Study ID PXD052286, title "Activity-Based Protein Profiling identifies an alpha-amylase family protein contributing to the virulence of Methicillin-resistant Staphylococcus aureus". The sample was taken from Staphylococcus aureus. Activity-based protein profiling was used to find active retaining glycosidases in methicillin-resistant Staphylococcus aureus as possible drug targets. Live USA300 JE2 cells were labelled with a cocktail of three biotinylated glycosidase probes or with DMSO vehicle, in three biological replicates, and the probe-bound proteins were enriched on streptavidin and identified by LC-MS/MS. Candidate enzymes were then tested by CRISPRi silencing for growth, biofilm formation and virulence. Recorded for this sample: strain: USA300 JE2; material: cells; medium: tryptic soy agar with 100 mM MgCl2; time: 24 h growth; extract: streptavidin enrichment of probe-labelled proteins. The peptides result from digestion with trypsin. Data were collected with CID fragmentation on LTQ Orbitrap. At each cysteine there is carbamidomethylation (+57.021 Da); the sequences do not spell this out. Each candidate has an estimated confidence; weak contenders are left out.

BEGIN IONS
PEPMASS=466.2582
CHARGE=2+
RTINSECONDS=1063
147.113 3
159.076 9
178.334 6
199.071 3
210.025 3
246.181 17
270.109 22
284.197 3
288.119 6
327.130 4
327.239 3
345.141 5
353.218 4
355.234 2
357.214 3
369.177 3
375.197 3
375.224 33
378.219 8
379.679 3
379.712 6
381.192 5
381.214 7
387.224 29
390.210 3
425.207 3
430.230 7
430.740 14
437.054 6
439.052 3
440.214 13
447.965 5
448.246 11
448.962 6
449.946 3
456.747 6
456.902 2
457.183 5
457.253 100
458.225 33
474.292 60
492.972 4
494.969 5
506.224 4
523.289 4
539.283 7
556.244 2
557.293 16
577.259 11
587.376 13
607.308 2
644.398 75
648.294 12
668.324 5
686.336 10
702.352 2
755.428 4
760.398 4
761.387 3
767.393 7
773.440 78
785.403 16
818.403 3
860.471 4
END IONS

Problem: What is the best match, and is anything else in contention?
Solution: ASEGIVEVK (0.99)

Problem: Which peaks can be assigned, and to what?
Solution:
m/z 147.113: y1
m/z 246.181: y2
m/z 375.224: y3
m/z 474.292: y4
m/z 587.376: y5
m/z 644.398: y6
m/z 773.440: y7
m/z 387.224: y7^2+
m/z 860.471: y8
m/z 430.740: y8^2+
m/z 159.076: b2
m/z 288.119: b3
m/z 345.141: b4
m/z 458.225: b5
m/z 557.293: b6
m/z 686.336: b7
m/z 785.403: b8
m/z 357.214: y3-H2O
m/z 755.428: y7-H2O
m/z 378.219: y7-H2O^2+
m/z 270.109: b3-H2O
m/z 327.130: b4-H2O
m/z 440.214: b5-H2O
m/z 539.283: b6-H2O
m/z 668.324: b7-H2O
m/z 767.393: b8-H2O
m/z 430.230: a5
m/z 457.253: p-H2O^2+